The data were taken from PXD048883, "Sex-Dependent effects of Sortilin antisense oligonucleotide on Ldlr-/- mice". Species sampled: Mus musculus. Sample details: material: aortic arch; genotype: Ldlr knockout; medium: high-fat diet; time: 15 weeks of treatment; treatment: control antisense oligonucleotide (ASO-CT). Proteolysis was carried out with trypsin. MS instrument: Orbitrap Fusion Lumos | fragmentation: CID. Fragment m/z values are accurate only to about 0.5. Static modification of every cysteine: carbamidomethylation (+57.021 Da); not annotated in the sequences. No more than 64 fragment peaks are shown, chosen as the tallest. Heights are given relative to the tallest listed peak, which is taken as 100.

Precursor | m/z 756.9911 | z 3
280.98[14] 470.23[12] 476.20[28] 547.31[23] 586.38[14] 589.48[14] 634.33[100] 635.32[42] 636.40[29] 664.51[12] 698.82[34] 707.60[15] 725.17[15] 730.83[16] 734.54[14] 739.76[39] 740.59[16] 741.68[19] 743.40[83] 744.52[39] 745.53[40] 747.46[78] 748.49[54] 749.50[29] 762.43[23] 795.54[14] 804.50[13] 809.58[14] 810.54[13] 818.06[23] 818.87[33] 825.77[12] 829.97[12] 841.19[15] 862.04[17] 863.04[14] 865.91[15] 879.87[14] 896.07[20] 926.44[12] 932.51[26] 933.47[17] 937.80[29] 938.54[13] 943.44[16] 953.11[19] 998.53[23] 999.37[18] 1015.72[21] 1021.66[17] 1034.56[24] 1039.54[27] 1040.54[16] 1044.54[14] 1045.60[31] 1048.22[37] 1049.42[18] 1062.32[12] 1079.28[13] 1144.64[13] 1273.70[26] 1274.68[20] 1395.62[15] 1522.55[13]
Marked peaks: 547.31 y4, 634.33 y5, 635.32 y5 13C, 747.46 y6, 809.58 b14-H2O++, 862.04 b15++, 896.07 y15++, 998.53 b17++, 1048.22 b18++, 1522.55 b13
Rank 1: YADESGNM(+15.99)DFDNFISCLVR (confidence 90%)
PTMs: oxidation on M8 | Bonds covered: 6 of 18 | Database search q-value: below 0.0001 | Order taken from the database: Y1-E4, S5-F13, C16-L17